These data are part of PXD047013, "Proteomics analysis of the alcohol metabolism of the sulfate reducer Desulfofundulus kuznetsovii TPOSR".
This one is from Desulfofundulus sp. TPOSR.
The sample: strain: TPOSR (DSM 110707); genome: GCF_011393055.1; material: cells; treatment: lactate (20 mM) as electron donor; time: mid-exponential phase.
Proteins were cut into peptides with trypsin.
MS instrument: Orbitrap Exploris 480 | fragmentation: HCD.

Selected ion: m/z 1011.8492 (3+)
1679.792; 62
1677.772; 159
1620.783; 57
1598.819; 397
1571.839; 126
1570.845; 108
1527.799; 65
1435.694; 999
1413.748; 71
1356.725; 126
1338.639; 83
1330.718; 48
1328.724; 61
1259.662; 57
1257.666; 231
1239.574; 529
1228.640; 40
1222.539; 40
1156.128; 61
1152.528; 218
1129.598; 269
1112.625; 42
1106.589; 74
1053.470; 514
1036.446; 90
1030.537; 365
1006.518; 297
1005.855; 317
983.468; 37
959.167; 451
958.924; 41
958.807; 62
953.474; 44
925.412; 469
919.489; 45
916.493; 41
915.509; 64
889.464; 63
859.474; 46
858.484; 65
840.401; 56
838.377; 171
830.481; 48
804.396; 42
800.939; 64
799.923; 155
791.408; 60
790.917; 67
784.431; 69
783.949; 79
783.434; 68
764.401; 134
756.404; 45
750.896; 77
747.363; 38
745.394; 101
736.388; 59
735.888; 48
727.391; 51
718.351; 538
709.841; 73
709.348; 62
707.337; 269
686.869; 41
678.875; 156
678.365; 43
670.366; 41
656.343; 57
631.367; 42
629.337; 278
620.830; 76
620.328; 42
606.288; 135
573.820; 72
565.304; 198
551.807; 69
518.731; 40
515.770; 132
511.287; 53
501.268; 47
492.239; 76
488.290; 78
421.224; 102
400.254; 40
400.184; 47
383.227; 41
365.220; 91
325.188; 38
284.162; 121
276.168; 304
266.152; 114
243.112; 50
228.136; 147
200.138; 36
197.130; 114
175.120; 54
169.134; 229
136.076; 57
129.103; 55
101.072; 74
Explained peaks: 175.120 y1, 276.168 y2, 492.239 y4, 606.288 y5, 707.337 y6, 838.377 y7, 925.412 y8, 1053.470 y9, 1152.528 y10, 1239.574 y11, 1338.639 y12, 1435.694 y13, 718.351 y13^2, 1620.783 y16, 1677.772 y17, 421.224 b3, 631.367 b5, 745.394 b6, 858.484 b7, 915.509 b8, 1030.537 b9, 515.770 b9^2, 1129.598 b10, 565.304 b10^2, 1257.666 b11, 629.337 b11^2, 1356.725 b12, 678.875 b12^2, 1413.748 b13, 735.888 b14^2, 1527.799 b15, 764.401 b15^2, 1598.819 b16, 799.923 b16^2, 1036.446 y9-NH3, 518.731 y9-NH3^2, 1222.539 y11-NH3, 709.348 y13-H2O^2, 709.841 y13-NH3^2, 727.391 b6-H2O, 620.328 b11-H2O^2, 620.830 b11-NH3^2, 670.366 b12-NH3^2, 790.917 b16-H2O^2, 791.408 b16-NH3^2, 889.464 b18-NH3^2, 1570.845 a16, 1005.855 precursor-H2O^3, 169.134 PV-CO internal, 197.130 PV internal, 200.138 IN-CO internal, 228.136 IN internal, 243.112 GGGA internal, 266.152 PVS-H2O internal, 284.162 PVS internal, 325.188 PIN internal, 400.184 NLGD internal, 511.287 PVSVQ internal, 101.072 Q immonium, 136.076 Y immonium, 736.388 b14^2 iso1, 1571.839 a16 iso1
Best match: YTRPINLGDVQVGGGAPVSVQSMTNTDTR (prob. 0.99)
Calculated monoisotopic mass: 3032.4985 Da | Mass error: +9.0 ppm | Matched intensity: 79% | Backbone bonds with an ion: 24 of 28 | Protein: 4-hydroxy-3-methylbut-2-en-1-yl diphosphate synthase (flavodoxin) (ispG, A0A1M6B485)